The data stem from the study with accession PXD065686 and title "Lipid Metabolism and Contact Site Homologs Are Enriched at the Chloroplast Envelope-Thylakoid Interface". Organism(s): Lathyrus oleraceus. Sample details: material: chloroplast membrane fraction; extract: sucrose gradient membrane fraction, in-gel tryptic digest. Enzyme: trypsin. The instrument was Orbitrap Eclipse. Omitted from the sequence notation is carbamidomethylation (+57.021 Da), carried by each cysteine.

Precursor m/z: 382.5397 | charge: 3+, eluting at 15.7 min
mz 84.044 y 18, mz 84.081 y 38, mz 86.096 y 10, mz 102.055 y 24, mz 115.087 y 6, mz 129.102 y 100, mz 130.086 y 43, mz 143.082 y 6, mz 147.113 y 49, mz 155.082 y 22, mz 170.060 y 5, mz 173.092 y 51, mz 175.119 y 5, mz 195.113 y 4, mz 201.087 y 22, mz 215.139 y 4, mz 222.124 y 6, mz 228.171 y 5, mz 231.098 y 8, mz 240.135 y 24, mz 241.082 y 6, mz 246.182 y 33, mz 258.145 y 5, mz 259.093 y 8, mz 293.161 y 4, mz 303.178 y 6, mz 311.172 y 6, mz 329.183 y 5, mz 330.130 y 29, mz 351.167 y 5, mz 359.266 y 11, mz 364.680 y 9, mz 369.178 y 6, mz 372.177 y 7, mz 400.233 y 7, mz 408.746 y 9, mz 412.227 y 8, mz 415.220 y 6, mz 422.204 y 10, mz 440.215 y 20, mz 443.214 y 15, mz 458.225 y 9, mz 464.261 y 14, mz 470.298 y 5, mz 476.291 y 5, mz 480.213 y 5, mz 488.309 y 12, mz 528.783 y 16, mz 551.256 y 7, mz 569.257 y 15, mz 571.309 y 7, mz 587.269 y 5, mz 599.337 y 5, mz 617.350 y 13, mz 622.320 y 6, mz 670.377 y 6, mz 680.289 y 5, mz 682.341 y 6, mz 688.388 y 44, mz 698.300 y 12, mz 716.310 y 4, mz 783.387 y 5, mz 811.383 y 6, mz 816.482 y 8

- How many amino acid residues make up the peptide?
  Residue count: 10.

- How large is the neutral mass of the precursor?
  1144.597 Da, from (m/z − 1.00728) × 3.

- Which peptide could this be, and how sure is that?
  AEEKAEEIVK (confident, 99%)

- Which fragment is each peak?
  84.044 immonium E-H2O | 84.081 immonium K-NH3 | 86.096 immonium L/I | 102.055 immonium E | 129.102 y1-H2O | 130.086 y1-NH3 | 147.113 y1 | 173.092 a2 | 201.087 b2 | 228.171 y2-H2O | 231.098 int(EE-CO) | 240.135 int(EK-H2O) | 241.082 int(EE-H2O) | 246.182 y2 | 258.145 int(EK) | 259.093 int(EE) | 311.172 int(EKA-H2O) | 329.183 int(EKA) | 330.130 b3 | 359.266 y3 | 372.177 int(EEI) | 400.233 y7-NH3++ | 408.746 y7++ | 440.215 b4-H2O | 443.214 int(AEEI) | 458.225 b4 | 464.261 y8-H2O++ | 470.298 y4-H2O | 488.309 y4 | 528.783 y9-H2O++ | 599.337 y5-H2O | 617.350 y5 | 670.377 y6-H2O | 688.388 y6 | 816.482 y7

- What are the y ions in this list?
  y1, y2, y3, y4, y5, y6 and y7.

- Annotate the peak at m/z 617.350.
  m/z 617.350 is labelled y5, which refers to the last 5 residues (EEIVK), charge 1+.